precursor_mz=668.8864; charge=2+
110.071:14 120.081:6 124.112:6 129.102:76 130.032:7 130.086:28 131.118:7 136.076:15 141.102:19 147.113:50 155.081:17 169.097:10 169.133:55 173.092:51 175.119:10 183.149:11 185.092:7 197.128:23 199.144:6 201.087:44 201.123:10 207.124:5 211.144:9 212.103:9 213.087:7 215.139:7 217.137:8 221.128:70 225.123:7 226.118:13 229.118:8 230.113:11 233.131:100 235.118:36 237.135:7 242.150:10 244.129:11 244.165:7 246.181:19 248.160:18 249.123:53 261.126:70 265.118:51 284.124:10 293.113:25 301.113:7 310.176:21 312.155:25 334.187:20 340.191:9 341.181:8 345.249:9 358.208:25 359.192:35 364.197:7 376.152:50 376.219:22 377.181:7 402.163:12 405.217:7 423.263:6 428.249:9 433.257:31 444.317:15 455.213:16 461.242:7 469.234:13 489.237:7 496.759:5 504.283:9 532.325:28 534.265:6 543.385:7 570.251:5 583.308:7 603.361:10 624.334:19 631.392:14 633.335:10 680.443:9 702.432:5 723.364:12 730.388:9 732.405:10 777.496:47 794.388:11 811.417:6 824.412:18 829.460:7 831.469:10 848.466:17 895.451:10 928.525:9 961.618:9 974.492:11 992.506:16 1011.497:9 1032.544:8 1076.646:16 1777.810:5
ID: M[Oxidation]LDIAPHVVVVK
Chance of being right: 0.99
Chemical formula: C61H105N15O16S | Backbone bonds with an ion: 10 of 11 | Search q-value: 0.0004 | Stretches of unproven order: M1-L2
Ions assigned: 147.11 y1 +K, 246.18 y2 +V, 345.25 y3 +V, 444.32 y4 +V, 543.39 y5 +V, 680.44 y6 +H, 777.50 y7 +P, 961.62 y9 +IA, 1076.65 y10 +D, 261.13 b2 +M[Oxidation]L, 376.15 b3 +D, 489.24 b4 +I, 794.39 b7 +APH, 129.10 y1-18, 130.09 y1-17, 197.13 b2-64, 312.16 b3-64, 730.39 b7-64, 829.46 b8-64, 928.53 b9-64, 233.13 a2, 461.24 a4, 334.19 int. PHV, 433.26 int. PHVV, 532.33 int. PHVVV, 631.39 int. PHVVVV, 110.07 immonium H

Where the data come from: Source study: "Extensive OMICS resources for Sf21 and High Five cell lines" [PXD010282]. Species in the dataset: Spodoptera frugiperda and Trichoplusia ni. Conditions of this sample: strain: Sf21; material: cells; extract: tryptic peptides, high pH reversed-phase prefractionated; method: MaxQuant Andromeda peak list, HCD FTMS. Protease: trypsin. Fragments with a clear isotope pattern were recalculated as singly charged ions.